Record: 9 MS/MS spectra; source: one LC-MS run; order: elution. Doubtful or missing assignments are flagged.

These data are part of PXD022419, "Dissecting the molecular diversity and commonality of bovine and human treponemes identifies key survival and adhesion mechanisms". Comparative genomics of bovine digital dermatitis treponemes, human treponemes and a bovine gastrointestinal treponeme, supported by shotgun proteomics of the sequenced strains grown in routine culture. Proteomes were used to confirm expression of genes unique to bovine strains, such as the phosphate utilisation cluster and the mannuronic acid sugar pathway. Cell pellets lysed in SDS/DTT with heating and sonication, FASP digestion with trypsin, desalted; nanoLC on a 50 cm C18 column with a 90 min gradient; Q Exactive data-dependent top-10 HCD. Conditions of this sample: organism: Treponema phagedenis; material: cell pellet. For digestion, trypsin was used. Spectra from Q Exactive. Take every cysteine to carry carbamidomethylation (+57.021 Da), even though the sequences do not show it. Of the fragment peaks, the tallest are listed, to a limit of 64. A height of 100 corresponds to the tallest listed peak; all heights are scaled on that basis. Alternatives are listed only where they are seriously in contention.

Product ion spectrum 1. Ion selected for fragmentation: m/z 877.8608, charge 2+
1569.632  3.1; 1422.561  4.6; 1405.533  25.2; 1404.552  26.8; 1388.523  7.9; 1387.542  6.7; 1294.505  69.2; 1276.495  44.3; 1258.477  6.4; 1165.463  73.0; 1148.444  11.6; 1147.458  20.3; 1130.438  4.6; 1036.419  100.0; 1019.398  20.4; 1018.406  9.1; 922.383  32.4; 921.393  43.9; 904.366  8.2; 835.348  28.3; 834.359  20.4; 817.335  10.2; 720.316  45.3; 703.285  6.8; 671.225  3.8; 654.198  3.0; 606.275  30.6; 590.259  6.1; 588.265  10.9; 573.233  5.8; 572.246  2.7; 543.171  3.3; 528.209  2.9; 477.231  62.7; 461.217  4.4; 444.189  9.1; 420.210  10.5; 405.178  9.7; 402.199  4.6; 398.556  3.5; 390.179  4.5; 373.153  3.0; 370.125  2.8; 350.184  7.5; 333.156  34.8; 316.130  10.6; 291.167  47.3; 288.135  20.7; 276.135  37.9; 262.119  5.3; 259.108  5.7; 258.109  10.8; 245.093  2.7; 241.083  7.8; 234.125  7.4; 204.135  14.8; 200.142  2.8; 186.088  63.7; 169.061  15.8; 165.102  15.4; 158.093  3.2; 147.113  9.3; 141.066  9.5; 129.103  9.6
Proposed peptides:
* ANFQEEN[Deamidated]SNNEGESGK, probability 0.60
* ANFQEENSN[Deamidated]NEGESGK, probability 0.35
The site of the modification is ambiguous.
Ions assigned (top candidate): 129.103 -> y1-H2O | 147.113 -> y1 | 158.093 -> a2 | 169.061 -> b2-NH3 | 186.088 -> b2 | 204.135 -> y2 | 234.125 -> internal NF-CO | 258.109 -> internal QE | 262.119 -> internal NF | 276.135 -> internal FQ | 291.167 -> y3 | 316.130 -> b3-NH3 | 333.156 -> b3 | 390.179 -> internal NFQ | 402.199 -> y4-H2O | 405.178 -> internal FQE | 420.210 -> y4 | 444.189 -> b4-NH3 | 461.217 -> b4 | 477.231 -> y5 | 572.246 -> b5-H2O | 573.233 -> b5-NH3 | 588.265 -> y6-H2O | 590.259 -> b5 | 606.275 -> y6 | 703.285 -> y7-NH3 | 720.316 -> y7 | 817.335 -> y8-NH3 | 834.359 -> y8 | 904.366 -> y9-NH3 | 921.393 -> y9 | 1018.406 -> y10-H2O | 1019.398 -> y10-NH3 | 1036.419 -> y10 | 1147.458 -> y11-H2O | 1148.444 -> y11-NH3 | 1165.463 -> y11 | 1276.495 -> y12-H2O | 1294.505 -> y12 | 1404.552 -> y13-H2O | 1405.533 -> y13-NH3 | 1422.561 -> y13 | 1569.632 -> y14

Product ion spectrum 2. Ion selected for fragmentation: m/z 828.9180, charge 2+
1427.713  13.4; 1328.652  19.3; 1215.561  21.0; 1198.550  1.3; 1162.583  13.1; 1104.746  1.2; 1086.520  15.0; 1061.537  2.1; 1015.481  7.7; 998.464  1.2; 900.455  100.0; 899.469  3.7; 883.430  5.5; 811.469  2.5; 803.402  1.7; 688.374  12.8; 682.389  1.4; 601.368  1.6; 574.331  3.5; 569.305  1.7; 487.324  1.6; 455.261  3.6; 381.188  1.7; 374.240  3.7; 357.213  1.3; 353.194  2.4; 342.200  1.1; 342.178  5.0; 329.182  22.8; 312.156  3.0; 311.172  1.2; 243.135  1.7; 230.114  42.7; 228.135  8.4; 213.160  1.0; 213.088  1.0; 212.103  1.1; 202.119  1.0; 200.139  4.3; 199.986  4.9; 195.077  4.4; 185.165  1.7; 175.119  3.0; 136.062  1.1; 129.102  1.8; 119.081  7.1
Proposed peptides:
* TQVIEADPN[Deamidated]NQTGLR, probability 0.95
Ions assigned: 175.119 -> y1 | 185.165 -> internal VI-CO | 200.139 -> internal QV-CO | 202.119 -> a2 | 212.103 -> b2-H2O | 213.088 -> b2-NH3 | 213.160 -> internal VI | 228.135 -> internal QV | 230.114 -> b2 | 243.135 -> internal IE | 311.172 -> b3-H2O | 312.156 -> b3-NH3 | 329.182 -> b3 | 342.200 -> internal VIE | 574.331 -> y5 | 688.374 -> y6 | 803.402 -> y7 | 883.430 -> y8-NH3 | 900.455 -> y8 | 998.464 -> y9-NH3 | 1015.481 -> y9 | 1086.520 -> y10 | 1215.561 -> y11 | 1328.652 -> y12 | 1427.713 -> y13

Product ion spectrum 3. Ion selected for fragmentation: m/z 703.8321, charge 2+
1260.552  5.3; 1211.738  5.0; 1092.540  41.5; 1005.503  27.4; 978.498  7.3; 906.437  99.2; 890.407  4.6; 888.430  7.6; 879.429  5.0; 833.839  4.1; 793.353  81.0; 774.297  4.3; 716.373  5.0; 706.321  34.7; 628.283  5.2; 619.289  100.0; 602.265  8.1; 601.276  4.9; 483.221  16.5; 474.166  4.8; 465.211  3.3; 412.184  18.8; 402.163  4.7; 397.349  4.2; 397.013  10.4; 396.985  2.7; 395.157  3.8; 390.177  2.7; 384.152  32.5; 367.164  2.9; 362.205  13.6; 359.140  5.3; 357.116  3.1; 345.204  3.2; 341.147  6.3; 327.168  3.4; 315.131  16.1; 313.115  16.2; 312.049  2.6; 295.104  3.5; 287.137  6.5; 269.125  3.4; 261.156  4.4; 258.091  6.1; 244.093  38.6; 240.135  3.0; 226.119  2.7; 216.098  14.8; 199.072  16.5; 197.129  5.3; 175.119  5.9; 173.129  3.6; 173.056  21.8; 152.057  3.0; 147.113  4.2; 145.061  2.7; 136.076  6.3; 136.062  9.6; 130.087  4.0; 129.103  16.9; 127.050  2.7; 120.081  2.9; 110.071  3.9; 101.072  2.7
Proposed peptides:
* N[Deamidated]GAASVLSSPCTNK, probability 0.99
Ions assigned: 129.103 -> y1-H2O | 130.087 -> y1-NH3 | 145.061 -> a2 | 147.113 -> y1 | 173.056 -> b2 | 216.098 -> a3 | 244.093 -> b3 | 258.091 -> internal PC | 261.156 -> y2 | 287.137 -> a4 | 315.131 -> b4 | 359.140 -> internal PCT | 362.205 -> y3 | 384.152 -> b5-H2O | 402.163 -> b5 | 483.221 -> b6-H2O | 601.276 -> y5-H2O | 602.265 -> y5-NH3 | 619.289 -> y5 | 706.321 -> y6 | 793.353 -> y7 | 888.430 -> y8-H2O | 906.437 -> y8 | 1005.503 -> y9 | 1092.540 -> y10 | 1260.552 -> b13

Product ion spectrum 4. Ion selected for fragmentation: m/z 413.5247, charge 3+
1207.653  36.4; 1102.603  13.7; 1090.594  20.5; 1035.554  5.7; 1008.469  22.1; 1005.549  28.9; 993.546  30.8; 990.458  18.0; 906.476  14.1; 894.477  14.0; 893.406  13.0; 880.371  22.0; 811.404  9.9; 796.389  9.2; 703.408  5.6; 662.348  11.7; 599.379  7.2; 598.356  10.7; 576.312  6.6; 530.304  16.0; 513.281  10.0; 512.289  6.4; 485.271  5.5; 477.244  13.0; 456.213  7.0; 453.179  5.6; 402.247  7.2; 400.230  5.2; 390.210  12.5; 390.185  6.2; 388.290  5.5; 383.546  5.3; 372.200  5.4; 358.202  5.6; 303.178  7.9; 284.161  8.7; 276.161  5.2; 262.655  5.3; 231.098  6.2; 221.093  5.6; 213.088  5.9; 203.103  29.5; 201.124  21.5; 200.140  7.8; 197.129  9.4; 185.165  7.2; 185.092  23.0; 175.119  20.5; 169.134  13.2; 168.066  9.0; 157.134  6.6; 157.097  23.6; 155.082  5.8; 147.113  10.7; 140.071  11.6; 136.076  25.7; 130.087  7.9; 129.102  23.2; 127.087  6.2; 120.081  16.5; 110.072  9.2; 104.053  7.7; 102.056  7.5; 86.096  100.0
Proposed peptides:
* TEPDAIDQLAK + a calcium ion in place of two protons (+37.947 Da) (site open), probability 0.40
Ions assigned: 86.096 -> imm. L/I | 102.056 -> imm. E | 129.102 -> y1-H2O | 130.087 -> y1-NH3 | 147.113 -> y1 | 200.140 -> y2-H2O | 201.124 -> y2-NH3 | 203.103 -> a2 | 213.088 -> b2-H2O | 231.098 -> b2 | 390.185 -> y7-NH3(2+) | 456.213 -> y8(2+) | 796.389 -> y7 | 893.406 -> y8-H2O | 990.458 -> y9-H2O | 1008.469 -> y9

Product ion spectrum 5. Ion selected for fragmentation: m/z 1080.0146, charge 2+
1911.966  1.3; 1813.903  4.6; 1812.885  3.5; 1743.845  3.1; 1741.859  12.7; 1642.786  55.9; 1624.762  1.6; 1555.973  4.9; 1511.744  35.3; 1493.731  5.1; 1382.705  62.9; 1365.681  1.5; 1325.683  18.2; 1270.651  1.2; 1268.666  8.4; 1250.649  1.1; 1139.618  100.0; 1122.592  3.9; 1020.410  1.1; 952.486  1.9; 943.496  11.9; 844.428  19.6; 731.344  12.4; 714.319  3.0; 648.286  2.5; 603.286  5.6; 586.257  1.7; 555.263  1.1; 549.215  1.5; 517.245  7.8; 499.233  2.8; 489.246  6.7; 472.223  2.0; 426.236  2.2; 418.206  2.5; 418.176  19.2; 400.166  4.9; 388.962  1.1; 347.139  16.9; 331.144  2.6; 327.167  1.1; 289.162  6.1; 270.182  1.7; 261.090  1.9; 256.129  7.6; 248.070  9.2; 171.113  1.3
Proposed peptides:
* SCVAVMEGGEPVVIQNAEGGR, probability 0.99
Ions assigned: 171.113 -> internal VA | 248.070 -> b2 | 261.090 -> internal ME | 270.182 -> internal VAV | 289.162 -> y3 | 331.144 -> internal CVA | 347.139 -> b3 | 400.166 -> b4-H2O | 418.176 -> b4 | 418.206 -> y4 | 489.246 -> y5 | 499.233 -> b5-H2O | 517.245 -> b5 | 586.257 -> y6-NH3 | 603.286 -> y6 | 648.286 -> b6 | 714.319 -> y7-NH3 | 731.344 -> y7 | 844.428 -> y8 | 943.496 -> y9 | 1020.410 -> b10 | 1122.592 -> y11-NH3 | 1139.618 -> y11 | 1250.649 -> y12-H2O | 1268.666 -> y12 | 1325.683 -> y13 | 1365.681 -> y14-NH3 | 1382.705 -> y14 | 1493.731 -> y15-H2O | 1511.744 -> y15 | 1642.786 -> y16 | 1812.885 -> y18 | 1813.903 -> y18 13C | 1911.966 -> y19

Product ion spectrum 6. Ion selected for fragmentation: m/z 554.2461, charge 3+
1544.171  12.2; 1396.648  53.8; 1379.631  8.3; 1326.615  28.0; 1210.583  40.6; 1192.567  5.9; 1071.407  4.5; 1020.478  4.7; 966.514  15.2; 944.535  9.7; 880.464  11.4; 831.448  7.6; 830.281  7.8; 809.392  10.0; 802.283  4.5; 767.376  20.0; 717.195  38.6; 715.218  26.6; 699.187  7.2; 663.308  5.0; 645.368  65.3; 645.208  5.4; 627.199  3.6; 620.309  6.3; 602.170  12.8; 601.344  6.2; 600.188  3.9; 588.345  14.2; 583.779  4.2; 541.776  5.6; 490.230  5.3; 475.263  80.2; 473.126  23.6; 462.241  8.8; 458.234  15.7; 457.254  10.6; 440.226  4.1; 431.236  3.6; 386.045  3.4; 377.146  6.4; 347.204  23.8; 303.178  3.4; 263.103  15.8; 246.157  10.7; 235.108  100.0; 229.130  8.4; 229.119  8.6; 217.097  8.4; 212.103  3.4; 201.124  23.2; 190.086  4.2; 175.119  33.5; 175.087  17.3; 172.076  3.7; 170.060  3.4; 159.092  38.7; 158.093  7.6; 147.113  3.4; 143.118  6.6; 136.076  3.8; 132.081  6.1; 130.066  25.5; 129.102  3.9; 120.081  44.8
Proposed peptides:
* DFADEDIWGIQTAR plus an aluminium ion in place of three protons (+23.958 Da), site not determined, probability 0.90
Ions assigned: 120.081 -> imm. F | 158.093 -> y1-NH3 | 159.092 -> imm. W | 175.119 -> y1 | 201.124 -> internal DI-CO | 229.119 -> internal DI | 229.130 -> y2-NH3 | 235.108 -> a2 | 246.157 -> y2 | 263.103 -> b2 | 347.204 -> y3 | 457.254 -> y4-H2O | 458.234 -> y4-NH3 | 473.126 -> b4 | 475.263 -> y4 | 588.345 -> y5 | 602.170 -> b5 | 645.368 -> y6 | 699.187 -> b6-H2O | 717.195 -> b6 | 802.283 -> a7 | 830.281 -> b7 | 831.448 -> y7 | 944.535 -> y8

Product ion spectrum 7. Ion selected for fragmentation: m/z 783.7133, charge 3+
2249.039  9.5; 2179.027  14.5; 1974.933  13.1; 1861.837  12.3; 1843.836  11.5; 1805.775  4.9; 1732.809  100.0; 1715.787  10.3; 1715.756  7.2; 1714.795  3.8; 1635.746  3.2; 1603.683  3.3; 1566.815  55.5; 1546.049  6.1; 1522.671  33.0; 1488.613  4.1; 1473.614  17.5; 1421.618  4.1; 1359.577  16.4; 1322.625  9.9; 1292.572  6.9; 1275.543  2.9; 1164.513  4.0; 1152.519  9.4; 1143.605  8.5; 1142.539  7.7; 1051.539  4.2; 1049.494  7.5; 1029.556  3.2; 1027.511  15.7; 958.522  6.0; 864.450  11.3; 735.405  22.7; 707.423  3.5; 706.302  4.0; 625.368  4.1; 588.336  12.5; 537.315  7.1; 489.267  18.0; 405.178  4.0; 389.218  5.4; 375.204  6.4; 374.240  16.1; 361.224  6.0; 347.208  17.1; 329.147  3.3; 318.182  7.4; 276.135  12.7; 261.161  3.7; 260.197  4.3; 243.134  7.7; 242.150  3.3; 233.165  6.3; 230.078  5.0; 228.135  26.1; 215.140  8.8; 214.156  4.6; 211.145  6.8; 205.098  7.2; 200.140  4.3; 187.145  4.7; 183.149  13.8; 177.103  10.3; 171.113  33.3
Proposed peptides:
* VAGFIEPITEQDYEFVDNIK + a sodium ion in place of a proton (+21.982 Da) (site open), probability 0.90
Ions assigned: 171.113 -> b2 | 177.103 -> internal GF-CO | 183.149 -> internal PI-CO | 187.145 -> internal IT-CO | 200.140 -> a3 | 205.098 -> internal GF | 211.145 -> internal PI | 215.140 -> internal IT | 228.135 -> b3 | 230.078 -> internal DN | 233.165 -> internal FI-CO | 243.134 -> internal IE | 260.197 -> y2 | 261.161 -> internal FI | 276.135 -> internal AGF | 318.182 -> internal GFI | 329.147 -> internal VDN | 347.208 -> a4 | 374.240 -> y3 | 375.204 -> b4 | 389.218 -> internal AGFI | 489.267 -> y4 | 588.336 -> y5 | 706.302 -> internal PITEQD[Cation:Na] | 735.405 -> y6 | 864.450 -> y7 | 1027.511 -> y8 | 1164.513 -> y9 | 1275.543 -> y10-NH3 | 1292.572 -> y10 | 1322.625 -> b12 | 1421.618 -> y11 | 1522.671 -> y12 | 1635.746 -> y13 | 1714.795 -> y14-H2O | 1715.787 -> y14-NH3 | 1732.809 -> y14 | 1843.836 -> b16-NH3 | 1861.837 -> y15 | 1974.933 -> y16 | 2179.027 -> y18

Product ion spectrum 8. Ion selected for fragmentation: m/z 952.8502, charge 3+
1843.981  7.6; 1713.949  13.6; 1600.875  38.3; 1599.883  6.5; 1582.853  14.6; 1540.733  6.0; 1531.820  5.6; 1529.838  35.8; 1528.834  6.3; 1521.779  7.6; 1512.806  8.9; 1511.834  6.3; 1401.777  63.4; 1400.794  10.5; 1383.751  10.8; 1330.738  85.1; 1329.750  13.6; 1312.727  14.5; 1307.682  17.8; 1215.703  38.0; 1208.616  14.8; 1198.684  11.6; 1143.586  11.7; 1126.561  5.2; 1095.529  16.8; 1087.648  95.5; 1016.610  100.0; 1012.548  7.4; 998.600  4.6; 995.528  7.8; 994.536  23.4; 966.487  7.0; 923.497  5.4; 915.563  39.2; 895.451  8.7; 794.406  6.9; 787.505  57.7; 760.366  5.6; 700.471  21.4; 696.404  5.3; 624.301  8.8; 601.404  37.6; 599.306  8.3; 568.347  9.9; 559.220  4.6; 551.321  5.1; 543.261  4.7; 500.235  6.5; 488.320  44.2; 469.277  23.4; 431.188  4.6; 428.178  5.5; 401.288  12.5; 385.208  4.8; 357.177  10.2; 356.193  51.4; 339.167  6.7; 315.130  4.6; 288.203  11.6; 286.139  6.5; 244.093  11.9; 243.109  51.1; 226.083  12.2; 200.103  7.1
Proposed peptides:
* NQILVQSGTAMLAQAN[Deamidated]QATQSVLSLLR, probability 0.85
* NQILVQSGTAMLAQ[Deamidated]ANQATQSVLSLLR, probability 0.10
The site of the modification is ambiguous.
Ions assigned (top candidate): 200.103 -> internal AQ | 226.083 -> b2-NH3 | 243.109 -> b2 | 244.093 -> internal N[Deamidated]Q | 288.203 -> y2 | 315.130 -> internal QAN[Deamidated] | 339.167 -> b3-NH3 | 356.193 -> b3 | 401.288 -> y3 | 469.277 -> b4 | 488.320 -> y4 | 551.321 -> b5-NH3 | 568.347 -> b5 | 601.404 -> y5 | 696.404 -> b6 | 700.471 -> y6 | 787.505 -> y7 | 915.563 -> y8 | 923.497 -> b9-H2O | 994.536 -> b10-H2O | 998.600 -> y9-H2O | 1012.548 -> b10 | 1016.610 -> y9 | 1087.648 -> y10 | 1126.561 -> b11-NH3 | 1143.586 -> b11 | 1198.684 -> y11-NH3 | 1215.703 -> y11 | 1312.727 -> y12-H2O | 1330.738 -> y12 | 1383.751 -> y13-H2O | 1401.777 -> y13 | 1512.806 -> y14-NH3 | 1529.838 -> y14 | 1582.853 -> y15-H2O | 1600.875 -> y15 | 1713.949 -> y16

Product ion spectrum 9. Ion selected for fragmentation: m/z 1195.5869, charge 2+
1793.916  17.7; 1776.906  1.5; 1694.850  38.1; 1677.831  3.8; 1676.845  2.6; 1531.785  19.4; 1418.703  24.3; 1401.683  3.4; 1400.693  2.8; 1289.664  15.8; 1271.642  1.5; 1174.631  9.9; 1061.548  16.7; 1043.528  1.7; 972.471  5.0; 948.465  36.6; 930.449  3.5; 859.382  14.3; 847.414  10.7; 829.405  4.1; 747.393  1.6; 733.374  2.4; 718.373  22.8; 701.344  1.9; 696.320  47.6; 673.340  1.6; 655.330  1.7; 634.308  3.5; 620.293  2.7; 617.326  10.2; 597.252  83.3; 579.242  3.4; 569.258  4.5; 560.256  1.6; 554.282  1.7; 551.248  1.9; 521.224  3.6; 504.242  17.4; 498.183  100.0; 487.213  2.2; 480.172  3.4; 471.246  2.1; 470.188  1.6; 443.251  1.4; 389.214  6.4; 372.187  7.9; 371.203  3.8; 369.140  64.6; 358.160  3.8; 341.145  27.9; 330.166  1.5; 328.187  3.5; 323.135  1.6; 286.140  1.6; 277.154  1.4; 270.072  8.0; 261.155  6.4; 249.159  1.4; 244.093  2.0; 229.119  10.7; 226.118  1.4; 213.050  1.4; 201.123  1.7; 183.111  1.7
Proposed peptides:
* DN[Ammonia-loss]GVEVVYLEDLITETLDQNK, probability 0.70
Ions assigned: 201.123 -> internal VE-CO | 213.050 -> b2 | 229.119 -> internal VE | 244.093 -> internal DQ | 249.159 -> internal YL-CO | 261.155 -> y2 | 270.072 -> b3 | 277.154 -> internal YL | 286.140 -> internal GVE | 328.187 -> internal VEV | 330.166 -> internal TLD | 341.145 -> a4 | 358.160 -> internal LED | 369.140 -> b4 | 371.203 -> y3-H2O | 372.187 -> y3-NH3 | 389.214 -> y3 | 443.251 -> internal DLIT | 470.188 -> a5 | 471.246 -> internal LEDL | 480.172 -> b5-H2O | 487.213 -> y4-NH3 | 498.183 -> b5 | 504.242 -> y4 | 521.224 -> internal YLED | 569.258 -> a6 | 579.242 -> b6-H2O | 597.252 -> b6 | 617.326 -> y5 | 696.320 -> b7 | 701.344 -> y6-NH3 | 718.373 -> y6 | 829.405 -> y7-H2O | 847.414 -> y7 | 859.382 -> b8 | 930.449 -> y8-H2O | 948.465 -> y8 | 972.471 -> b9 | 1043.528 -> y9-H2O | 1061.548 -> y9 | 1174.631 -> y10 | 1271.642 -> y11-H2O | 1289.664 -> y11 | 1400.693 -> y12-H2O | 1401.683 -> y12-NH3 | 1418.703 -> y12 | 1531.785 -> y13 | 1676.845 -> y14-H2O | 1677.831 -> y14-NH3 | 1694.850 -> y14 | 1776.906 -> y15-NH3 | 1793.916 -> y15